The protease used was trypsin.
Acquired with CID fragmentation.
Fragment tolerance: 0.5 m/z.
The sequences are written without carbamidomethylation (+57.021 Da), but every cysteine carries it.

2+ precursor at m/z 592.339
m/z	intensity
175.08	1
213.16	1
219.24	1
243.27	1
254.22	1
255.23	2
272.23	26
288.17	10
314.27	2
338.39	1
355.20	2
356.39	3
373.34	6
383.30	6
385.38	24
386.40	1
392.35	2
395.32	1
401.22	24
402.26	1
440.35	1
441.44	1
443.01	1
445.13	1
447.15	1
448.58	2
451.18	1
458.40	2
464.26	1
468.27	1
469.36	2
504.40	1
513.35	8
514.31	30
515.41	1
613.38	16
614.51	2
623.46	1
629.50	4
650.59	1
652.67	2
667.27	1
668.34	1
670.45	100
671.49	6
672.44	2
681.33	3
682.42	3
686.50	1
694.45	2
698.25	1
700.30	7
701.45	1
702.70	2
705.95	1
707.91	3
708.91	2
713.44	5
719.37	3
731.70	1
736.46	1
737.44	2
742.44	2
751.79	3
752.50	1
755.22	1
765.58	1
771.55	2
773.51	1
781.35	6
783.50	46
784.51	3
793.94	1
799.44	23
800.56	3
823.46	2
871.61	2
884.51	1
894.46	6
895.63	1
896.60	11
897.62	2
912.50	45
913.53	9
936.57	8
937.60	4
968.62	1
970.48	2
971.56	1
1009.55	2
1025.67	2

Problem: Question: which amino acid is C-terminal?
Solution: Arginine, i.e. R.

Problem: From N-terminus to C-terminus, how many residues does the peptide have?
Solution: Length: 11 residues.

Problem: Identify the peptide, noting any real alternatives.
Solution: SAEIIGEVLPR (99%)

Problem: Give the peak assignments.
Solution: 255.23 y2-NH3, 272.23 y2, 288.17 b3, 373.34 a4, 385.38 y3, 386.40 y3 isotope, 392.35 y7 2+, 401.22 b4, 402.26 b4 isotope, 513.35 y9 2+, 514.31 b5, 515.41 b5 isotope, 613.38 y5, 614.51 y5 isotope, 670.45 y6, 671.49 y6 isotope, 682.42 b7-H2O, 700.30 b7, 701.45 b7 isotope, 781.35 b8-H2O, 783.50 y7, 784.51 y7 isotope, 799.44 b8, 800.56 b8 isotope, 894.46 b9-H2O, 895.63 b9-H2O isotope, 896.60 y8, 897.62 y8 isotope, 912.50 b9, 913.53 b9 isotope, 1025.67 y9

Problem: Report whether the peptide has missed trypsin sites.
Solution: No missed sites.

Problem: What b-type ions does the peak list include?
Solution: b3, b4, b5, b7, b8 and b9.

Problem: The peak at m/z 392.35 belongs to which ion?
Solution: The signal at m/z 392.35 corresponds to y7 2+, namely the last 7 residues (IGEVLPR), charge 2+.

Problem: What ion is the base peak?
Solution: What appears at m/z 670.45 is y6, namely the last 6 residues (GEVLPR), charge 1+.